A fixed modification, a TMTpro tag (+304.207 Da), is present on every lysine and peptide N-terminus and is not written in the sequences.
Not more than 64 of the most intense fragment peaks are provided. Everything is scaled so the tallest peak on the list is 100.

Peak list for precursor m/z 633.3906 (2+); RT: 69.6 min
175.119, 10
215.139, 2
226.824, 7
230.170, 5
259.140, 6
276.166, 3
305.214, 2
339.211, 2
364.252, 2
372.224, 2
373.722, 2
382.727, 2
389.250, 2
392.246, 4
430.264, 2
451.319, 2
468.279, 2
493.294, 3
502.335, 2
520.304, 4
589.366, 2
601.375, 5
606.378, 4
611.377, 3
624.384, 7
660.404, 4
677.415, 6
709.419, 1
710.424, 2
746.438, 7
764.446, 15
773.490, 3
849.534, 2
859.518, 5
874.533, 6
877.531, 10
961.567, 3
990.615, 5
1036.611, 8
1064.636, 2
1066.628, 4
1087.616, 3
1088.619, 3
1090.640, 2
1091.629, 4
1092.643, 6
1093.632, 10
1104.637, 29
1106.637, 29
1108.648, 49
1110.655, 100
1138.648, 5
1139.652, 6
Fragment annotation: y1 +R 175.119, y2 +T 276.166, y3 +I 389.250, y4 +L 502.335, y5 +S 589.366, y6 +A 660.404, y7 +I 773.490, y8 +T 874.533, b1 +S 392.246, b2 +T 493.294, b3 +I 606.378, b4 +A 677.415, b5 +S 764.446, b6 +L 877.531, b7 +I 990.615, y2-NH3 259.140, y3-NH3 372.224, b5-H2O 746.438, b6-H2O 859.518, a1 364.252, a6 849.534, p-H2O²⁺ 624.384, whole tag 305.214
Best candidate: STIASLITR (prob. 99%)
Modifications: only the fixed ones
Precursor error: -0.7 ppm
Order taken from the database: none

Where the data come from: The proteins were cleaved with trypsin. Spectrometer: Orbitrap Fusion Lumos.